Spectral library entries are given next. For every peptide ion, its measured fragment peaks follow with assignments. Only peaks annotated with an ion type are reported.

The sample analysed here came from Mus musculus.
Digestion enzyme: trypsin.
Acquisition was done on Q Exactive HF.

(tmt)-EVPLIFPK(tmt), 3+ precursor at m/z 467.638
peak 120.081 I=1000 [F immonium]
peak 473.329 I=854 [y2+]
peak 458.282 I=753 [b2+]
peak 668.419 I=620 [b4+]
peak 376.276 I=512 [y1+]
peak 359.213 I=464 [b1+]
peak 230.170 I=336 [whole tag]
peak 555.335 I=287 [b3+]
peak 640.424 I=271 [a4+]
peak 237.168 I=258 [y2++]
peak 430.286 I=149 [a2+]
peak 331.218 I=117 [a1+]
peak 781.504 I=87 [b5+]
peak 620.398 I=81 [y3+]
peak 753.509 I=63 [a5+]
peak 211.144 I=17 [internal PL]
peak 183.149 I=14 [internal PL-CO]
Chance of being right: 99%